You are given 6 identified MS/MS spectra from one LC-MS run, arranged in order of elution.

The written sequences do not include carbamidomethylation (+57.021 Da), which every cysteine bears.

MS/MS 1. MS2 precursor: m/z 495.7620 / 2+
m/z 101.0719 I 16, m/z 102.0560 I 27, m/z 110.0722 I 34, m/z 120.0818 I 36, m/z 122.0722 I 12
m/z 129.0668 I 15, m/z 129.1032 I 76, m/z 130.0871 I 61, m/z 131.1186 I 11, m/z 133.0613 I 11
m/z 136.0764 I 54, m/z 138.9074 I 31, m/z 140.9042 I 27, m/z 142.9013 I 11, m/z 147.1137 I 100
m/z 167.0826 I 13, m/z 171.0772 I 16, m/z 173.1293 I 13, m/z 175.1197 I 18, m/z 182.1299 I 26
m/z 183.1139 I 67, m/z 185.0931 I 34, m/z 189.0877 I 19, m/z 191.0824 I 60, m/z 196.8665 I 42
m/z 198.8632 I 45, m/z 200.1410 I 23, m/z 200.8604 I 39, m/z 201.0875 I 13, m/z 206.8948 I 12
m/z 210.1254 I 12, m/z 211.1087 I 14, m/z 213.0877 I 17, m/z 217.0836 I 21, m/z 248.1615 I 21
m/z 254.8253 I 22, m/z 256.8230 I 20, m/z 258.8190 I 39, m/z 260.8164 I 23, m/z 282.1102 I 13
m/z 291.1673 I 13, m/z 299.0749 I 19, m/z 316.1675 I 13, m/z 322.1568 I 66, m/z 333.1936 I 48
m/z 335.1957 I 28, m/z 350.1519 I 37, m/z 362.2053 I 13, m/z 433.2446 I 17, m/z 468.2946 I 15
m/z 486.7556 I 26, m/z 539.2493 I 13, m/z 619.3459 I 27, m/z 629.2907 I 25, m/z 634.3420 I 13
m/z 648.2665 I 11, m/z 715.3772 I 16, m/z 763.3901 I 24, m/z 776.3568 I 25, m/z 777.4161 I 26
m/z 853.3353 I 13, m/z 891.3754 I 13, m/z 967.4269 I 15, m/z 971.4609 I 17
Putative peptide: QVEAEVSTK
Assignment confidence: high
Next best: none found
Mass error: +6.6 ppm
Source protein: Phosphatidate cytidylyltransferase (CDS1, A0A1D8PNV9)
Position in protein: 12-20
Order not shown by the fragments: Q1-V2, A4-V6
Fragment matches:
m/z 101.0719 I 16 (a1), m/z 102.0560 I 27 (imm(E)), m/z 110.0722 I 34 (n/a), m/z 120.0818 I 36 (n/a), m/z 122.0722 I 12 (n/a)
m/z 129.0668 I 15 (n/a), m/z 129.1032 I 76 (y1-H2O), m/z 130.0871 I 61 (y1-NH3), m/z 131.1186 I 11 (n/a), m/z 133.0613 I 11 (n/a)
m/z 136.0764 I 54 (n/a), m/z 138.9074 I 31 (n/a), m/z 140.9042 I 27 (n/a), m/z 142.9013 I 11 (n/a), m/z 147.1137 I 100 (y1)
m/z 167.0826 I 13 (n/a), m/z 171.0772 I 16 (n/a), m/z 173.1293 I 13 (n/a), m/z 175.1197 I 18 (n/a), m/z 182.1299 I 26 (n/a)
m/z 183.1139 I 67 (n/a), m/z 185.0931 I 34 (n/a), m/z 189.0877 I 19 (n/a), m/z 191.0824 I 60 (n/a), m/z 196.8665 I 42 (n/a)
m/z 198.8632 I 45 (n/a), m/z 200.1410 I 23 (a2), m/z 200.8604 I 39 (n/a), m/z 201.0875 I 13 (n/a), m/z 206.8948 I 12 (n/a)
m/z 210.1254 I 12 (b2-H2O), m/z 211.1087 I 14 (b2-NH3), m/z 213.0877 I 17 (n/a), m/z 217.0836 I 21 (n/a), m/z 248.1615 I 21 (y2)
m/z 254.8253 I 22 (n/a), m/z 256.8230 I 20 (n/a), m/z 258.8190 I 39 (n/a), m/z 260.8164 I 23 (n/a), m/z 282.1102 I 13 (n/a)
m/z 291.1673 I 13 (n/a), m/z 299.0749 I 19 (n/a), m/z 316.1675 I 13 (n/a), m/z 322.1568 I 66 (n/a), m/z 333.1936 I 48 (n/a)
m/z 335.1957 I 28 (y3), m/z 350.1519 I 37 (n/a), m/z 362.2053 I 13 (n/a), m/z 433.2446 I 17 (n/a), m/z 468.2946 I 15 (n/a)
m/z 486.7556 I 26 (parent-H2O²⁺), m/z 539.2493 I 13 (b5-H2O), m/z 619.3459 I 27 (n/a), m/z 629.2907 I 25 (n/a), m/z 634.3420 I 13 (y6)
m/z 648.2665 I 11 (n/a), m/z 715.3772 I 16 (n/a), m/z 763.3901 I 24 (y7), m/z 776.3568 I 25 (n/a), m/z 777.4161 I 26 (n/a)
m/z 853.3353 I 13 (n/a), m/z 891.3754 I 13 (n/a), m/z 967.4269 I 15 (n/a), m/z 971.4609 I 17 (n/a)

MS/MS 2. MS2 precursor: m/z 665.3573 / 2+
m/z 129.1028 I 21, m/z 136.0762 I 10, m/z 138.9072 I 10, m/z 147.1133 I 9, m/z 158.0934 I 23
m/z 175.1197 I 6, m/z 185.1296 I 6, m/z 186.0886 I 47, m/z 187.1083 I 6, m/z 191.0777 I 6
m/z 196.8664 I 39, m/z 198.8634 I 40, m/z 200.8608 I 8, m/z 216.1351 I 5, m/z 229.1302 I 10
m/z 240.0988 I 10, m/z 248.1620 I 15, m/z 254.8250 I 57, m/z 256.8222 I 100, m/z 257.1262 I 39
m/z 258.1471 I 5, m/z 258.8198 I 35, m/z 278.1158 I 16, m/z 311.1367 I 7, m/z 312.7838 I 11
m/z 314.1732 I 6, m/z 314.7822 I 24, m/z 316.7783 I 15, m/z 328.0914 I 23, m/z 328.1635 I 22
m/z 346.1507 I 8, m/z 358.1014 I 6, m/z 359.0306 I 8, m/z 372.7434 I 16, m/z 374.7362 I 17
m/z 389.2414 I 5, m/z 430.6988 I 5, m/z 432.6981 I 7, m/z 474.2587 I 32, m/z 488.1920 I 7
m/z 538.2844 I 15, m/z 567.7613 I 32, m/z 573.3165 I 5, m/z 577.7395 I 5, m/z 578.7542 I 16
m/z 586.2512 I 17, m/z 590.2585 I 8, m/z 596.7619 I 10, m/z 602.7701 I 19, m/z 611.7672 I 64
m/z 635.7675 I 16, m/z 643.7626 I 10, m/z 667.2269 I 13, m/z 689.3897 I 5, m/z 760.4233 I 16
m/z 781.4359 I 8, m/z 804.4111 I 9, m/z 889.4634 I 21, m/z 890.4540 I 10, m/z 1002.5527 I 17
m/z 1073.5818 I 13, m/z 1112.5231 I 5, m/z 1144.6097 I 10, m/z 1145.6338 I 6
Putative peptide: NAAALEASKPETK
Assignment confidence: high
Next best: none found
Mass error: +4.8 ppm
Source protein: Myosin 2 (MYO2, Q5AKW2)
Position in protein: 618-630
Order not shown by the fragments: N1-A2, S8-K9, P10-E11
Fragment matches:
m/z 129.1028 I 21 (y1-H2O), m/z 136.0762 I 10 (n/a), m/z 138.9072 I 10 (n/a), m/z 147.1133 I 9 (y1), m/z 158.0934 I 23 (a2)
m/z 175.1197 I 6 (n/a), m/z 185.1296 I 6 (n/a), m/z 186.0886 I 47 (b2), m/z 187.1083 I 6 (n/a), m/z 191.0777 I 6 (n/a)
m/z 196.8664 I 39 (n/a), m/z 198.8634 I 40 (n/a), m/z 200.8608 I 8 (n/a), m/z 216.1351 I 5 (n/a), m/z 229.1302 I 10 (a3)
m/z 240.0988 I 10 (b3-NH3), m/z 248.1620 I 15 (y2), m/z 254.8250 I 57 (n/a), m/z 256.8222 I 100 (n/a), m/z 257.1262 I 39 (b3)
m/z 258.1471 I 5 (n/a), m/z 258.8198 I 35 (n/a), m/z 278.1158 I 16 (n/a), m/z 311.1367 I 7 (b4-NH3), m/z 312.7838 I 11 (n/a)
m/z 314.1732 I 6 (int(ALE)), m/z 314.7822 I 24 (n/a), m/z 316.7783 I 15 (n/a), m/z 328.0914 I 23 (n/a), m/z 328.1635 I 22 (b4)
m/z 346.1507 I 8 (n/a), m/z 358.1014 I 6 (n/a), m/z 359.0306 I 8 (n/a), m/z 372.7434 I 16 (n/a), m/z 374.7362 I 17 (n/a)
m/z 389.2414 I 5 (n/a), m/z 430.6988 I 5 (n/a), m/z 432.6981 I 7 (n/a), m/z 474.2587 I 32 (y4), m/z 488.1920 I 7 (n/a)
m/z 538.2844 I 15 (n/a), m/z 567.7613 I 32 (n/a), m/z 573.3165 I 5 (n/a), m/z 577.7395 I 5 (n/a), m/z 578.7542 I 16 (n/a)
m/z 586.2512 I 17 (n/a), m/z 590.2585 I 8 (n/a), m/z 596.7619 I 10 (n/a), m/z 602.7701 I 19 (n/a), m/z 611.7672 I 64 (n/a)
m/z 635.7675 I 16 (n/a), m/z 643.7626 I 10 (n/a), m/z 667.2269 I 13 (n/a), m/z 689.3897 I 5 (y6), m/z 760.4233 I 16 (y7)
m/z 781.4359 I 8 (n/a), m/z 804.4111 I 9 (n/a), m/z 889.4634 I 21 (y8), m/z 890.4540 I 10 (n/a), m/z 1002.5527 I 17 (y9)
m/z 1073.5818 I 13 (y10), m/z 1112.5231 I 5 (n/a), m/z 1144.6097 I 10 (n/a), m/z 1145.6338 I 6 (n/a)

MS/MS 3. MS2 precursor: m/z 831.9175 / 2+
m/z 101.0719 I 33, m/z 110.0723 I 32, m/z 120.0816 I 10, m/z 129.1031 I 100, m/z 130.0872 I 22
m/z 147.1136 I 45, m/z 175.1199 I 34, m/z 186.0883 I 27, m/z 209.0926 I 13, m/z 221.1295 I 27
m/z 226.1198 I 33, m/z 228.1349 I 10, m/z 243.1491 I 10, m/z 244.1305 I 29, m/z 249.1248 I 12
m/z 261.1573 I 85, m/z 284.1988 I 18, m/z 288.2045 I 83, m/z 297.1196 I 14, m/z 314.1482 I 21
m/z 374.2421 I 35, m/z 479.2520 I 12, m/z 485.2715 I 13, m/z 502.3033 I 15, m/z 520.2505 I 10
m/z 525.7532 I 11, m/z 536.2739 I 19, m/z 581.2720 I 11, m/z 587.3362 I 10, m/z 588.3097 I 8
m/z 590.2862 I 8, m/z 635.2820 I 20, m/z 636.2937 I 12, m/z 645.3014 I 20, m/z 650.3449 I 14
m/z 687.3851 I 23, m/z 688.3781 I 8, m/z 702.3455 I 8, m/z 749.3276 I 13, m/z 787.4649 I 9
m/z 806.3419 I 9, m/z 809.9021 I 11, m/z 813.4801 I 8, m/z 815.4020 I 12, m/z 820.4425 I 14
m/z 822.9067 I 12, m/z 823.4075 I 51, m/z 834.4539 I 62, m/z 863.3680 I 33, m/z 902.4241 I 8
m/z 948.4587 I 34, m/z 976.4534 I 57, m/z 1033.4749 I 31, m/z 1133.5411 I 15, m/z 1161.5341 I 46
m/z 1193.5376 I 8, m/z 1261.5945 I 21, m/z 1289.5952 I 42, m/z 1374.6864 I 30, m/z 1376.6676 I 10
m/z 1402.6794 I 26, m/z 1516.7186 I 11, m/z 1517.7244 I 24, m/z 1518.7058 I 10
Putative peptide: TFDRDNGGIGQQLNK
Assignment confidence: high
Next best: none found
Mass error: +5.0 ppm
Source protein: Uncharacterized protein (NUO4, Q5A785)
Position in protein: 102-116
Order not shown by the fragments: T1-F2
Fragment matches:
m/z 101.0719 I 33 (imm(Q)), m/z 110.0723 I 32 (n/a), m/z 120.0816 I 10 (imm(F)), m/z 129.1031 I 100 (y1-H2O), m/z 130.0872 I 22 (y1-NH3)
m/z 147.1136 I 45 (y1), m/z 175.1199 I 34 (n/a), m/z 186.0883 I 27 (int(GQ)), m/z 209.0926 I 13 (n/a), m/z 221.1295 I 27 (a2)
m/z 226.1198 I 33 (n/a), m/z 228.1349 I 10 (int(LN)), m/z 243.1491 I 10 (n/a), m/z 244.1305 I 29 (y2-NH3), m/z 249.1248 I 12 (b2)
m/z 261.1573 I 85 (y2), m/z 284.1988 I 18 (n/a), m/z 288.2045 I 83 (n/a), m/z 297.1196 I 14 (n/a), m/z 314.1482 I 21 (int(GQQ))
m/z 374.2421 I 35 (y3), m/z 479.2520 I 12 (n/a), m/z 485.2715 I 13 (y4-NH3), m/z 502.3033 I 15 (y4), m/z 520.2505 I 10 (b4)
m/z 525.7532 I 11 (n/a), m/z 536.2739 I 19 (n/a), m/z 581.2720 I 11 (b11²⁺), m/z 587.3362 I 10 (n/a), m/z 588.3097 I 8 (n/a)
m/z 590.2862 I 8 (n/a), m/z 635.2820 I 20 (b5), m/z 636.2937 I 12 (b12-H2O²⁺), m/z 645.3014 I 20 (b12²⁺), m/z 650.3449 I 14 (y12²⁺)
m/z 687.3851 I 23 (y6), m/z 688.3781 I 8 (n/a), m/z 702.3455 I 8 (n/a), m/z 749.3276 I 13 (b6), m/z 787.4649 I 9 (n/a)
m/z 806.3419 I 9 (b7), m/z 809.9021 I 11 (n/a), m/z 813.4801 I 8 (n/a), m/z 815.4020 I 12 (n/a), m/z 820.4425 I 14 (n/a)
m/z 822.9067 I 12 (parent-H2O²⁺), m/z 823.4075 I 51 (parent-NH3²⁺), m/z 834.4539 I 62 (n/a), m/z 863.3680 I 33 (b8), m/z 902.4241 I 8 (n/a)
m/z 948.4587 I 34 (a9), m/z 976.4534 I 57 (b9), m/z 1033.4749 I 31 (b10), m/z 1133.5411 I 15 (a11), m/z 1161.5341 I 46 (b11)
m/z 1193.5376 I 8 (n/a), m/z 1261.5945 I 21 (a12), m/z 1289.5952 I 42 (b12), m/z 1374.6864 I 30 (a13), m/z 1376.6676 I 10 (n/a)
m/z 1402.6794 I 26 (b13), m/z 1516.7186 I 11 (b14), m/z 1517.7244 I 24 (n/a), m/z 1518.7058 I 10 (n/a)

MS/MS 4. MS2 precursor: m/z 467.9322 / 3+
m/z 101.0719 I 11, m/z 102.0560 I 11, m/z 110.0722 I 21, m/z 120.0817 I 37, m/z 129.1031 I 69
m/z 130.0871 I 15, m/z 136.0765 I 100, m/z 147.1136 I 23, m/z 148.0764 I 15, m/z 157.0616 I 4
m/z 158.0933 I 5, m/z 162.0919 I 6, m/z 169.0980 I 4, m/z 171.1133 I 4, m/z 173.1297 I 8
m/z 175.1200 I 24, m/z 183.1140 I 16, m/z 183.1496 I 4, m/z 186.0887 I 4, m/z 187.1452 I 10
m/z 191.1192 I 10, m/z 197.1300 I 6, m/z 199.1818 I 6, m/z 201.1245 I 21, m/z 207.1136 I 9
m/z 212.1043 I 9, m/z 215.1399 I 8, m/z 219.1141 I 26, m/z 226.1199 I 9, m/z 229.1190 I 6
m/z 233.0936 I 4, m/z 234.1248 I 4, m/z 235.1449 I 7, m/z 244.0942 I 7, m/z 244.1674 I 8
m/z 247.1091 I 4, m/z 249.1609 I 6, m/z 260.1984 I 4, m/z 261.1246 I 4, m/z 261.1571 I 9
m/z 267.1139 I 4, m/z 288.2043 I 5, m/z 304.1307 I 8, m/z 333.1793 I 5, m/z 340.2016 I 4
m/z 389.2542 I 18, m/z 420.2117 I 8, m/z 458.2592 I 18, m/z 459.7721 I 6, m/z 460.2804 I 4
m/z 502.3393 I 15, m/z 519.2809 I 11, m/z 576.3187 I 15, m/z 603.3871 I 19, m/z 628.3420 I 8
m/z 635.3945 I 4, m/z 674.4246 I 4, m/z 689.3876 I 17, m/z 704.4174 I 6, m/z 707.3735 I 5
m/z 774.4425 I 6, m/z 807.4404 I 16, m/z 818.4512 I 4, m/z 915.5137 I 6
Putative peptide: IKNEQDATLTLR
Assignment confidence: fairly high
Next best: none found
Mass error: +8.9 ppm
Source protein: Succinate dehydrogenase [ubiquinone] iron-sulfur subunit, mitochondrial (SDH2, Q59QN7)
Position in protein: 70-81
Order not shown by the fragments: I1-D6
Fragment matches:
m/z 101.0719 I 11 (imm(Q)), m/z 102.0560 I 11 (imm(E)), m/z 110.0722 I 21 (n/a), m/z 120.0817 I 37 (n/a), m/z 129.1031 I 69 (n/a)
m/z 130.0871 I 15 (n/a), m/z 136.0765 I 100 (n/a), m/z 147.1136 I 23 (n/a), m/z 148.0764 I 15 (n/a), m/z 157.0616 I 4 (n/a)
m/z 158.0933 I 5 (y1-NH3), m/z 162.0919 I 6 (n/a), m/z 169.0980 I 4 (n/a), m/z 171.1133 I 4 (n/a), m/z 173.1297 I 8 (n/a)
m/z 175.1200 I 24 (y1), m/z 183.1140 I 16 (n/a), m/z 183.1496 I 4 (n/a), m/z 186.0887 I 4 (n/a), m/z 187.1452 I 10 (n/a)
m/z 191.1192 I 10 (n/a), m/z 197.1300 I 6 (n/a), m/z 199.1818 I 6 (n/a), m/z 201.1245 I 21 (n/a), m/z 207.1136 I 9 (n/a)
m/z 212.1043 I 9 (n/a), m/z 215.1399 I 8 (n/a), m/z 219.1141 I 26 (n/a), m/z 226.1199 I 9 (n/a), m/z 229.1190 I 6 (n/a)
m/z 233.0936 I 4 (n/a), m/z 234.1248 I 4 (n/a), m/z 235.1449 I 7 (n/a), m/z 244.0942 I 7 (n/a), m/z 244.1674 I 8 (n/a)
m/z 247.1091 I 4 (n/a), m/z 249.1609 I 6 (n/a), m/z 260.1984 I 4 (n/a), m/z 261.1246 I 4 (n/a), m/z 261.1571 I 9 (n/a)
m/z 267.1139 I 4 (n/a), m/z 288.2043 I 5 (y2), m/z 304.1307 I 8 (n/a), m/z 333.1793 I 5 (n/a), m/z 340.2016 I 4 (n/a)
m/z 389.2542 I 18 (y3), m/z 420.2117 I 8 (n/a), m/z 458.2592 I 18 (n/a), m/z 459.7721 I 6 (n/a), m/z 460.2804 I 4 (n/a)
m/z 502.3393 I 15 (y4), m/z 519.2809 I 11 (n/a), m/z 576.3187 I 15 (n/a), m/z 603.3871 I 19 (y5), m/z 628.3420 I 8 (n/a)
m/z 635.3945 I 4 (n/a), m/z 674.4246 I 4 (y6), m/z 689.3876 I 17 (n/a), m/z 704.4174 I 6 (n/a), m/z 707.3735 I 5 (n/a)
m/z 774.4425 I 6 (n/a), m/z 807.4404 I 16 (n/a), m/z 818.4512 I 4 (n/a), m/z 915.5137 I 6 (n/a)

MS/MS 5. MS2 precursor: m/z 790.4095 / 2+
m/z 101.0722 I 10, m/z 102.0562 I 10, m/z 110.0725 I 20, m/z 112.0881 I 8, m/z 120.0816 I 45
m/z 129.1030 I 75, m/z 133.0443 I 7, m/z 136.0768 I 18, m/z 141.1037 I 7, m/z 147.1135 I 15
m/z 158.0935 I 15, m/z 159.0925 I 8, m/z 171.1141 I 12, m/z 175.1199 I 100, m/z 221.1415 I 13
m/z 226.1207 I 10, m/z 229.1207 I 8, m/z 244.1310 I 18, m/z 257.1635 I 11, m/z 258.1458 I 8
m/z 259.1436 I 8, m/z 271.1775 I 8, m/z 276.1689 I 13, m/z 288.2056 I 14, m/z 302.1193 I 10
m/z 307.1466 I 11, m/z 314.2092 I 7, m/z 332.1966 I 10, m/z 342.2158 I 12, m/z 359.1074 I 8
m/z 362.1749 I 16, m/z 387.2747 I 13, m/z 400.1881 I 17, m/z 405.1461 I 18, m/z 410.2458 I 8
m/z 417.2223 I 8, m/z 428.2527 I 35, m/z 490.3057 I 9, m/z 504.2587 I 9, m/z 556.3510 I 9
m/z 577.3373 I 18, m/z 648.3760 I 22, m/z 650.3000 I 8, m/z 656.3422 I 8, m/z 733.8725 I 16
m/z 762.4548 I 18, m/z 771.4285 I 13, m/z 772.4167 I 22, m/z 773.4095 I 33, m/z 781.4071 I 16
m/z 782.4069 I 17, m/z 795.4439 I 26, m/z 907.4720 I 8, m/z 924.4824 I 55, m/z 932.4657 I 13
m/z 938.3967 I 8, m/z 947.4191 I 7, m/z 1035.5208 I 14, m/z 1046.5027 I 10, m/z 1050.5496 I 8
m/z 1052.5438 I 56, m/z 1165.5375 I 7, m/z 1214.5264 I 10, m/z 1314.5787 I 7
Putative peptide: IGNDKQEFASTITR
Assignment confidence: high
Next best: none found
Mass error: +2.7 ppm
Source protein: NADPH--cytochrome P450 reductase (NCP1, A0A1D8PLR7)
Position in protein: 390-403
Order not shown by the fragments: N3-D4, T11-I12
Fragment matches:
m/z 101.0722 I 10 (imm(Q)), m/z 102.0562 I 10 (imm(E)), m/z 110.0725 I 20 (n/a), m/z 112.0881 I 8 (imm(R-NH3)), m/z 120.0816 I 45 (imm(F))
m/z 129.1030 I 75 (n/a), m/z 133.0443 I 7 (n/a), m/z 136.0768 I 18 (n/a), m/z 141.1037 I 7 (n/a), m/z 147.1135 I 15 (n/a)
m/z 158.0935 I 15 (y1-NH3), m/z 159.0925 I 8 (n/a), m/z 171.1141 I 12 (b2), m/z 175.1199 I 100 (y1), m/z 221.1415 I 13 (n/a)
m/z 226.1207 I 10 (n/a), m/z 229.1207 I 8 (n/a), m/z 244.1310 I 18 (int(DK)), m/z 257.1635 I 11 (a3), m/z 258.1458 I 8 (n/a)
m/z 259.1436 I 8 (y2-NH3), m/z 271.1775 I 8 (n/a), m/z 276.1689 I 13 (y2), m/z 288.2056 I 14 (n/a), m/z 302.1193 I 10 (n/a)
m/z 307.1466 I 11 (n/a), m/z 314.2092 I 7 (n/a), m/z 332.1966 I 10 (n/a), m/z 342.2158 I 12 (n/a), m/z 359.1074 I 8 (n/a)
m/z 362.1749 I 16 (n/a), m/z 387.2747 I 13 (n/a), m/z 400.1881 I 17 (b4), m/z 405.1461 I 18 (n/a), m/z 410.2458 I 8 (n/a)
m/z 417.2223 I 8 (n/a), m/z 428.2527 I 35 (n/a), m/z 490.3057 I 9 (y4), m/z 504.2587 I 9 (n/a), m/z 556.3510 I 9 (n/a)
m/z 577.3373 I 18 (y5), m/z 648.3760 I 22 (y6), m/z 650.3000 I 8 (n/a), m/z 656.3422 I 8 (b6), m/z 733.8725 I 16 (y13²⁺)
m/z 762.4548 I 18 (n/a), m/z 771.4285 I 13 (n/a), m/z 772.4167 I 22 (n/a), m/z 773.4095 I 33 (n/a), m/z 781.4071 I 16 (parent-H2O²⁺)
m/z 782.4069 I 17 (n/a), m/z 795.4439 I 26 (y7), m/z 907.4720 I 8 (y8-NH3), m/z 924.4824 I 55 (y8), m/z 932.4657 I 13 (b8)
m/z 938.3967 I 8 (n/a), m/z 947.4191 I 7 (n/a), m/z 1035.5208 I 14 (y9-NH3), m/z 1046.5027 I 10 (n/a), m/z 1050.5496 I 8 (n/a)
m/z 1052.5438 I 56 (y9), m/z 1165.5375 I 7 (n/a), m/z 1214.5264 I 10 (n/a), m/z 1314.5787 I 7 (n/a)

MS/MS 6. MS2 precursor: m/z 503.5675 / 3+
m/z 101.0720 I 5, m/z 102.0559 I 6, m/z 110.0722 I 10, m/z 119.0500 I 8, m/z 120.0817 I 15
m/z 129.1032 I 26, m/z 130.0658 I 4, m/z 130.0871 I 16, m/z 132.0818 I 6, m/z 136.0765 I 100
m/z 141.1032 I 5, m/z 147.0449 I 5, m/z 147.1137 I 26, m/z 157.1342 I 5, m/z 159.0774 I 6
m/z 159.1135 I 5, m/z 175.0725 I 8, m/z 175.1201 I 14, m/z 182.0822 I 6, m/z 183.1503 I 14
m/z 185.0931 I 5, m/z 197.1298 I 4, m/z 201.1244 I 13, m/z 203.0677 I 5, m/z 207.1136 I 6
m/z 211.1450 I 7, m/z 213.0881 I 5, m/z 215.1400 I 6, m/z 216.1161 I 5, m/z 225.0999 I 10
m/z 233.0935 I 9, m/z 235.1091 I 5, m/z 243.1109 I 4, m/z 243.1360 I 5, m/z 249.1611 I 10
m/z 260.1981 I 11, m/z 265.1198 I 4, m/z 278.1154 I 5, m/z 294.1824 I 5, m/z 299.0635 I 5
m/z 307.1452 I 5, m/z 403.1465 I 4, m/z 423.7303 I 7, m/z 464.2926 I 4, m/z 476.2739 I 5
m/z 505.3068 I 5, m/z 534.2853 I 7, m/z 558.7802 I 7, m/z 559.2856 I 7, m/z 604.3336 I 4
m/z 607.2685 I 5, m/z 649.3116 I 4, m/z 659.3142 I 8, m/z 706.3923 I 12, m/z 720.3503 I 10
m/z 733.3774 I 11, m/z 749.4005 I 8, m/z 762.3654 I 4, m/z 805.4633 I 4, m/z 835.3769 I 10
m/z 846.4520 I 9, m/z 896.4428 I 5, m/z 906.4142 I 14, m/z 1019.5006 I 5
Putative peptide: YNDPLADADACKR
Assignment confidence: high
Next best: none found
Mass error: +5.4 ppm
Source protein: pH-responsive protein 1 (PHR1, P43076)
Position in protein: 72-84
Order not shown by the fragments: Y1-N2, A10-K12
Fragment matches:
m/z 101.0720 I 5 (n/a), m/z 102.0559 I 6 (n/a), m/z 110.0722 I 10 (n/a), m/z 119.0500 I 8 (n/a), m/z 120.0817 I 15 (n/a)
m/z 129.1032 I 26 (n/a), m/z 130.0658 I 4 (n/a), m/z 130.0871 I 16 (n/a), m/z 132.0818 I 6 (n/a), m/z 136.0765 I 100 (imm(Y))
m/z 141.1032 I 5 (n/a), m/z 147.0449 I 5 (n/a), m/z 147.1137 I 26 (n/a), m/z 157.1342 I 5 (n/a), m/z 159.0774 I 6 (n/a)
m/z 159.1135 I 5 (n/a), m/z 175.0725 I 8 (n/a), m/z 175.1201 I 14 (y1), m/z 182.0822 I 6 (n/a), m/z 183.1503 I 14 (n/a)
m/z 185.0931 I 5 (n/a), m/z 197.1298 I 4 (n/a), m/z 201.1244 I 13 (n/a), m/z 203.0677 I 5 (n/a), m/z 207.1136 I 6 (n/a)
m/z 211.1450 I 7 (n/a), m/z 213.0881 I 5 (n/a), m/z 215.1400 I 6 (n/a), m/z 216.1161 I 5 (n/a), m/z 225.0999 I 10 (n/a)
m/z 233.0935 I 9 (n/a), m/z 235.1091 I 5 (n/a), m/z 243.1109 I 4 (n/a), m/z 243.1360 I 5 (n/a), m/z 249.1611 I 10 (n/a)
m/z 260.1981 I 11 (n/a), m/z 265.1198 I 4 (n/a), m/z 278.1154 I 5 (b2), m/z 294.1824 I 5 (n/a), m/z 299.0635 I 5 (n/a)
m/z 307.1452 I 5 (n/a), m/z 403.1465 I 4 (n/a), m/z 423.7303 I 7 (n/a), m/z 464.2926 I 4 (n/a), m/z 476.2739 I 5 (n/a)
m/z 505.3068 I 5 (n/a), m/z 534.2853 I 7 (y4), m/z 558.7802 I 7 (y10²⁺), m/z 559.2856 I 7 (y10²⁺+i), m/z 604.3336 I 4 (n/a)
m/z 607.2685 I 5 (n/a), m/z 649.3116 I 4 (y5), m/z 659.3142 I 8 (n/a), m/z 706.3923 I 12 (n/a), m/z 720.3503 I 10 (y6)
m/z 733.3774 I 11 (n/a), m/z 749.4005 I 8 (n/a), m/z 762.3654 I 4 (n/a), m/z 805.4633 I 4 (n/a), m/z 835.3769 I 10 (y7)
m/z 846.4520 I 9 (n/a), m/z 896.4428 I 5 (n/a), m/z 906.4142 I 14 (y8), m/z 1019.5006 I 5 (y9)

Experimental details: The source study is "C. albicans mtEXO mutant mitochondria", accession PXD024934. This one is from Candida albicans. The study examines how loss of the main mitochondrial RNA-degrading complex (mtEXO) changes the mitochondrial proteome of Candida albicans. Proteins from mitochondria isolated from mutant and control strains were compared by LC-MS/MS. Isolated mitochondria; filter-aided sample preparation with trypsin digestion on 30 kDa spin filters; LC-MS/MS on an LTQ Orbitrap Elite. Recorded for this sample: material: isolated mitochondria; extract: FASP trypsin digest. For digestion, trypsin was used. Setup: LTQ Orbitrap Elite, HCD.